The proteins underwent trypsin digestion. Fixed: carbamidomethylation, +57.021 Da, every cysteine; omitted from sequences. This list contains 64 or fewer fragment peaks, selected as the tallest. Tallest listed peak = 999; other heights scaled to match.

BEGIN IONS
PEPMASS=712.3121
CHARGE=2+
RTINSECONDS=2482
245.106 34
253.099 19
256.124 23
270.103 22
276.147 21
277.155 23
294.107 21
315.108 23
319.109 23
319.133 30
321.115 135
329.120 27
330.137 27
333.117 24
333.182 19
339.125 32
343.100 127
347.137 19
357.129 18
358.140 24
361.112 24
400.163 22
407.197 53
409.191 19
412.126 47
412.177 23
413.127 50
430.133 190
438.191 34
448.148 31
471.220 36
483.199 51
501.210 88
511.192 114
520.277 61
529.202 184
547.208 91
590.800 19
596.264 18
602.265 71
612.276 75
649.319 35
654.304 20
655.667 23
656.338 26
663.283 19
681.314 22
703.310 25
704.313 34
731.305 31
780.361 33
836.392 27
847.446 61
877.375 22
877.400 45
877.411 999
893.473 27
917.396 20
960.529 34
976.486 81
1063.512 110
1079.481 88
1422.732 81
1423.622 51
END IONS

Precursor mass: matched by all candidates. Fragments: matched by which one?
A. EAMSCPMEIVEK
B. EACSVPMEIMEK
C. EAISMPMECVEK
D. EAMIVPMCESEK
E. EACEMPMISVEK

EACSVPMEIMEK, candidate B. b and y ion matches: 1 for A, 10 for B, 1 for C, 1 for D and 3 for E.

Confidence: 99%
Fragment matches: {"407.197": "y3+", "520.277": "y4+", "649.319": "y5+", "780.361": "y6+", "877.411": "y7+", "976.486": "y8+", "1063.512": "y9+", "612.276": "y10++", "361.112": "b3+", "448.148": "b4+", "430.133": "b4-H2O+", "529.202": "b5-H2O+", "333.117": "a3+", "703.310": "precursor-H2O++", "1423.622": "precursor+", "347.137": "int CSV", "358.140": "int PME", "602.265": "int PMEIM", "731.305": "int PMEIME"}